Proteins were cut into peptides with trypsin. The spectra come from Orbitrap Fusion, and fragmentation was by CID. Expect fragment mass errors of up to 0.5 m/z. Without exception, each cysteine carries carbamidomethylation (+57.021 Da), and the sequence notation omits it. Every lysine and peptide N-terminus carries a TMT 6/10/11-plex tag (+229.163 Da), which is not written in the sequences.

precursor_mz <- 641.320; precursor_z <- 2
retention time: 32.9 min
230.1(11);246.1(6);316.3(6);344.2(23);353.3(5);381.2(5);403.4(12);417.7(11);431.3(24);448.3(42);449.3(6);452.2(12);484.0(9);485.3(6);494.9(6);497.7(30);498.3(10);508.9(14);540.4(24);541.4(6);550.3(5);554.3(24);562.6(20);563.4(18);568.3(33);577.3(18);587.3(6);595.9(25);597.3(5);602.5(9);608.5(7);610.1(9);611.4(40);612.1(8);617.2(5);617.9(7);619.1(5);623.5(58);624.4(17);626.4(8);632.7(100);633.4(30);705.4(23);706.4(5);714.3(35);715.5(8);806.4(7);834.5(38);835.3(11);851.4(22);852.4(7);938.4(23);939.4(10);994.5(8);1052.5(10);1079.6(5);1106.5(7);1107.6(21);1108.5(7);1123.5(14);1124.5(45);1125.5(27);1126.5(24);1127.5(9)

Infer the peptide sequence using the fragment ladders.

Given a precursor m/z of 641.320 and a charge of 2+, the neutral mass equals 1280.625 Da.

The y-ion series, read from the C-terminus, with a start of 19.018 (water plus a proton):
y(n) 448.3: +429.3 = a gap, left open
y(n) 577.3: +129.0 = E
y(n) 714.3: +137.0 = H
y(n) 851.4: +137.1 = H
y(n) 938.4: +87.0 = S
Difference between MH+ and the last y ion: 343.2 = N with the terminal +229.16

The b series goes from the N-terminus, and its starting value is a proton (1.007):
b1 344.2: +343.2 = N with the terminal +229.16
b2 431.3: +87.1 = S
b3 568.3: +137.0 = H
b4 705.4: +137.1 = H
b5 834.5: +129.1 = E
b6 994.5: +160.0 = C(+57.02)
b7 1107.6: +113.1 = L/I
Subtracting water and the last b ion from MH+: 156.0 = R

Peptide matched to the spectrum: NSHHECIR, computed mass 1280.625 Da. Telling L from I takes more than these masses.

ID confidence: very high
Assignments:
316.3: a(1)
344.2: b(1)
353.3: b(4)^2
403.4: a(2)
431.3: b(2)
448.3: y(3)
449.3: y(3) isotope
497.7: b(6)^2
540.4: a(3)
550.3: b(3)-H2O
554.3: b(7)^2
568.3: b(3)
577.3: y(4)
632.7: p-H2O^2
705.4: b(4)
706.4: b(4) isotope
714.3: y(5)
715.5: y(5) isotope
806.4: a(5)
834.5: b(5)
835.3: b(5) isotope
851.4: y(6)
852.4: y(6) isotope
938.4: y(7)
939.4: y(7) isotope
994.5: b(6)
1079.6: a(7)
1107.6: b(7)
1108.5: b(7) isotope